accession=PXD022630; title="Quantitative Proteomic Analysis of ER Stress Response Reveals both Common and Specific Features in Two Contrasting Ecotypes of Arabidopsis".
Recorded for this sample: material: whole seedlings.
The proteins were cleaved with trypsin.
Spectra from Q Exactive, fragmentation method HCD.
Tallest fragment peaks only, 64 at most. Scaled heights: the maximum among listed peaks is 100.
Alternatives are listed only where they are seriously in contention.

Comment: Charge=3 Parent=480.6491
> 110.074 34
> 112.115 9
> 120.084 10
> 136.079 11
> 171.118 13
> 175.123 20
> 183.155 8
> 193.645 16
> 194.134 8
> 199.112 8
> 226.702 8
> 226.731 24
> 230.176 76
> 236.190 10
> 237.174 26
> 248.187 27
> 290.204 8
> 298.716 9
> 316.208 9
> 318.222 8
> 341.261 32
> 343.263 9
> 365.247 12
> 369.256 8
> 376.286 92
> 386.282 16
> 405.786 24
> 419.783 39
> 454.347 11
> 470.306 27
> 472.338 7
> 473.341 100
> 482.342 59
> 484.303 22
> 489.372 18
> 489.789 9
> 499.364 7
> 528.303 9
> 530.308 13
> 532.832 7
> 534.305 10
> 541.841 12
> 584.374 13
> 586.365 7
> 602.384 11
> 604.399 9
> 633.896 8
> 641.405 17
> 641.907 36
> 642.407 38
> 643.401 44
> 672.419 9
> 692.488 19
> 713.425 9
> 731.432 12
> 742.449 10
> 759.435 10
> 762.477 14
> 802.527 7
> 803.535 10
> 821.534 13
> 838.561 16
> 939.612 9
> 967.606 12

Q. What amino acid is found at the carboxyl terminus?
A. Lysine [K].

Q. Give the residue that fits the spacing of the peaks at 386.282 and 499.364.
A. The interval measures 113.082 and matches leucine or isoleucine (L/I), residue mass 113.084.

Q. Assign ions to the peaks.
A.
376.286 y1 +K(tmt)
473.341 y2 +P
237.174 y2(2+)
602.384 y3 +E
731.432 y4 +E
386.282 b1 +(tmt)-R
193.645 b1(2+)
499.364 b2 +I
298.716 b3(2+) +P
838.561 b5 +LE
419.783 b5(2+)
967.606 b6 +E
484.303 b6(2+)
532.832 b7(2+) +P
584.374 y3-18
713.425 y4-18
482.342 b2-17
290.204 b3-17(2+)
692.488 b4-17
821.534 b5-17
939.612 a6
230.176 cleaved tag

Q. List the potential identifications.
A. (tmt)-RIPLEEPK(tmt)
Match confidence: 99%

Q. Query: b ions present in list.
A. b1, b2, b3, b5, b6 and b7.

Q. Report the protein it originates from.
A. Nuclear pore complex protein NUP1 (NUP1, Q9CAF4), residues 665 to 672; the same sequence is also encoded elsewhere (other genes: 2).

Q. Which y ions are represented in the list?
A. y1, y2, y3 and y4.

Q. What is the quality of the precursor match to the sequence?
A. Compared with the calculated m/z (480.6377), the error amounts to +23.7 ppm.